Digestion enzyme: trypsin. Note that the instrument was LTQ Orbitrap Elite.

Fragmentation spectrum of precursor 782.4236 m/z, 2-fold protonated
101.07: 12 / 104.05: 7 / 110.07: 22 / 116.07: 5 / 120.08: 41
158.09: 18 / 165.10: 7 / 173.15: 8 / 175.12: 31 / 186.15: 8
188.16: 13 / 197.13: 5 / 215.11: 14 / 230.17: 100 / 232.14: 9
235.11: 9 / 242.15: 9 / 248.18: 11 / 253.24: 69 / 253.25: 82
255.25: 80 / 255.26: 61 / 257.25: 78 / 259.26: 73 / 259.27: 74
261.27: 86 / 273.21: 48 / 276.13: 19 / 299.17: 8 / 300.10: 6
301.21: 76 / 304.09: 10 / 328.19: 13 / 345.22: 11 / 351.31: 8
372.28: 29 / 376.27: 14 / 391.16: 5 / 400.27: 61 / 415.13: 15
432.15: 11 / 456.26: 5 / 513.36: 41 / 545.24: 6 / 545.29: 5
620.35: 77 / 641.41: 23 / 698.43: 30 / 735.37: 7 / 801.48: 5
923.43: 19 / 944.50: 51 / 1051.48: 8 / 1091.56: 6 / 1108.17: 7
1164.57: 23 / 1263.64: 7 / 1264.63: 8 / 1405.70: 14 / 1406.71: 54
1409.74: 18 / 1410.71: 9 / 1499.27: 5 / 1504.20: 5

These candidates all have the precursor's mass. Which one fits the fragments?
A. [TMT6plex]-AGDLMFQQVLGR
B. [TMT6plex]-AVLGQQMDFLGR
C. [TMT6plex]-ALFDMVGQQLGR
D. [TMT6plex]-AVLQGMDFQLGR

Choose D, [TMT6plex]-AVLQGMDFQLGR.

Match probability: 99%
Annotation: {"101.07": "Q immonium", "104.05": "M immonium", "120.08": "F immonium", "158.09": "y1-NH3", "175.12": "y1", "215.11": "y2-NH3", "230.17": "cleaved tag", "232.14": "y2", "273.21": "a1", "299.17": "internal LQG", "301.21": "b1", "304.09": "internal GMD", "328.19": "y3-NH3", "345.22": "y3", "372.28": "a2", "391.16": "internal DFQ", "400.27": "b2", "432.15": "internal QGMD", "456.26": "y4-NH3", "513.36": "b3", "620.35": "y5", "641.41": "b4", "698.43": "b5", "735.37": "y6", "923.43": "y8", "944.50": "b7", "1051.48": "y9", "1091.56": "b8", "1164.57": "y10", "1263.64": "y11", "1264.63": "y11 13C"}